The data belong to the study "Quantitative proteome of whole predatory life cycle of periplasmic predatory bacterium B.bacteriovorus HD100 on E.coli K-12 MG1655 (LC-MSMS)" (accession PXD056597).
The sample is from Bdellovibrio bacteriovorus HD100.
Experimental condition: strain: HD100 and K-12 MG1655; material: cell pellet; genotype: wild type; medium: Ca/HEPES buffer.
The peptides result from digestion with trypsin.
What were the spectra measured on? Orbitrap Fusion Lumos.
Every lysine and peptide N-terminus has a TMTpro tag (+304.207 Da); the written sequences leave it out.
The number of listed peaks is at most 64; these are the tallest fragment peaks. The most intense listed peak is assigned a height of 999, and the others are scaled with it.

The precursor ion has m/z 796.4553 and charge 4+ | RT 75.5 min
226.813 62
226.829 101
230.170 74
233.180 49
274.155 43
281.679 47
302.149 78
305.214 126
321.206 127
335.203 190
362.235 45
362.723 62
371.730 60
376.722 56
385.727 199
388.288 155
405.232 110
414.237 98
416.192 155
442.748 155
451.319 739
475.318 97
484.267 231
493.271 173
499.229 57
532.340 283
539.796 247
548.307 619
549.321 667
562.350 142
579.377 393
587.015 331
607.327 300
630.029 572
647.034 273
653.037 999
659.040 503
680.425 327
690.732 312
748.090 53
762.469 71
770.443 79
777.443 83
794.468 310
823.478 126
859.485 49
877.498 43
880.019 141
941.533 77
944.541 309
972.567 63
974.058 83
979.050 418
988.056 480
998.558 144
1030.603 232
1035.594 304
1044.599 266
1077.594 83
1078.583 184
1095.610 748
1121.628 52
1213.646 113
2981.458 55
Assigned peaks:
y7	1095.610
y1	451.319
b11+++	549.321
y7++	548.307
b13+++	630.029
b14+++	659.040
b14++	988.056
b14-H2O++	979.050
y2	579.377
b12+++	587.015
y3	680.425
y4	794.468
b13++	944.541
b15-H2O++	1035.594
b10++	607.327
b3	532.340
b15++	1044.599
y7-NH3++	539.796
b8-H2O++	484.267
b5++	385.727
b4++	335.203
y7-NH3	1078.583
b8++	493.271
internal PGFN	416.192
b7++	442.748
y6	998.558
y2-NH3	562.350
b12++	880.019
whole tag	305.214
b11++	823.478
b10	1213.646
b6-H2O++	405.232
b6++	414.237
b2	475.318
y4-NH3	777.443
y7-H2O	1077.594
b5	770.443
internal PGF	302.149
y5	941.533
internal TLDK	762.469
b5-H2O++	376.722
b17+++	748.090
b17++	1121.628
y2-NH3++	281.679
b1	362.235
Sequence: GLGHTGGTLDKLESIPGFNTQK 99%
Calculated mass: 3181.7917 Da
Mass error: +0.1 ppm
Cleavages seen: 20 of 21
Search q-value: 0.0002
From protein: thymidine phosphorylase (pdp, Q6MGR7)
Observed mass: 3181.792 Da